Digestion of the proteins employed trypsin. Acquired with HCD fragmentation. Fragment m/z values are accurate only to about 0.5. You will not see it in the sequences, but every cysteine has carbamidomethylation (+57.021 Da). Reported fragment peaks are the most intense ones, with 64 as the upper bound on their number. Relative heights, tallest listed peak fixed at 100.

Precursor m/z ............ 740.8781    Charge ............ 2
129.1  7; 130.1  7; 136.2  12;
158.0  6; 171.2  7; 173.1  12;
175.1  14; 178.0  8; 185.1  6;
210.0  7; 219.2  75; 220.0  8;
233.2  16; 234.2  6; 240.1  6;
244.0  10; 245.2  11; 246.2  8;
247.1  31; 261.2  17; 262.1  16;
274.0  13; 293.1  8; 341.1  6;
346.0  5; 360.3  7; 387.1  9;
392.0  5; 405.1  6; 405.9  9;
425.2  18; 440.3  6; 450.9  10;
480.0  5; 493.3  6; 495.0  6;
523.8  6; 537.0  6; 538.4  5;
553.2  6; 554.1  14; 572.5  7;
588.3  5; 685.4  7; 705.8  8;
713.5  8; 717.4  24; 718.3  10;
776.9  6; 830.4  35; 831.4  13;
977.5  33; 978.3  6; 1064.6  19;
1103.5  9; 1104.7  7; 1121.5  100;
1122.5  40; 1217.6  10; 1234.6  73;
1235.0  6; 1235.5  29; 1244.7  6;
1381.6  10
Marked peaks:
175.1 y1
425.2 y3
554.1 y4
717.4 y5
830.4 y6
977.5 y7
1064.6 y8
1121.5 y9
1234.6 y10
1381.6 y11
247.1 b2
360.3 b3
158.0 y1-NH3
523.8 y8-H2O²⁺
1103.5 y9-H2O
1217.6 y10-NH3
219.2 a2
136.2 imm Y
718.3 y5 isotope
831.4 y6 isotope
978.3 y7 isotope
1104.7 y9-H2O isotope
1122.5 y9 isotope
What it could be:
* VFLGSFLYEYSR | 99%
PTMs: none
Calculated mass: 1479.7398 Da
Error: +1.2 ppm
Explained intensity: 62%
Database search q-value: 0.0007
Observed mass: 1479.742 Da